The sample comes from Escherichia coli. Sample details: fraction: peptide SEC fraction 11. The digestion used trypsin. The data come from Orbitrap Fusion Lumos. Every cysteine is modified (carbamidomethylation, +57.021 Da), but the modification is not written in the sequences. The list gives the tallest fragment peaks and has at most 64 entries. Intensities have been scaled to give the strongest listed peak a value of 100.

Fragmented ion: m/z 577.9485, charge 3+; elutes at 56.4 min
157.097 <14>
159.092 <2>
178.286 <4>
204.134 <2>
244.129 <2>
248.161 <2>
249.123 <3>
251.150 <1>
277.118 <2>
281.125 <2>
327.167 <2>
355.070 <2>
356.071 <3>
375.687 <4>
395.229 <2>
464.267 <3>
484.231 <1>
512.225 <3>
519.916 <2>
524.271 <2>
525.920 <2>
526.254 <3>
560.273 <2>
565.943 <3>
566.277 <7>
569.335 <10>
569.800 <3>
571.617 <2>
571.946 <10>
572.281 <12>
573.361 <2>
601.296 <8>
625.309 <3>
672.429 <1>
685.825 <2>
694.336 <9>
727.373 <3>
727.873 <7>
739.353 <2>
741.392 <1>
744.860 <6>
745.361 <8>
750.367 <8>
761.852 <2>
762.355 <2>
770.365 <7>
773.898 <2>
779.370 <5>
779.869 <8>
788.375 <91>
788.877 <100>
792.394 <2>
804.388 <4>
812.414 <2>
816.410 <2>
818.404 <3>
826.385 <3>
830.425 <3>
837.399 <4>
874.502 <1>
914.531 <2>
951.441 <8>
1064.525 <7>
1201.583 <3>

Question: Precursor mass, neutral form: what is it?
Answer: The expression (m/z − 1.00728) × 3 evaluates to 1730.824 Da.

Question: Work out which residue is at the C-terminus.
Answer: K (lysine).

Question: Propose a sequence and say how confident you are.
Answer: GVSTWHLNSPEEFTK (99%)

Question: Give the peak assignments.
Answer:
b2	157.097
immonium W	159.092
b3	244.129
y2	248.161
int(FT)	249.123
int(HL)	251.150
int(EF)	277.118
y6 2+	375.687
y3	395.229
int(STWH)	512.225
y4	524.271
y13 3+	525.920
y13 3+ 13C	526.254
parent-H2O 3+	571.946
parent-H2O 3+ 13C	572.281
y10 2+	601.296
y11-NH3 2+	685.825
y11 2+	694.336
y12 2+	744.860
y12 2+ 13C	745.361
y6	750.367
y13-H2O 2+	779.370
y13-NH3 2+	779.869
y13 2+	788.375
y13 2+ 13C	788.877
y7	837.399
y8	951.441
y9	1064.525
y10	1201.583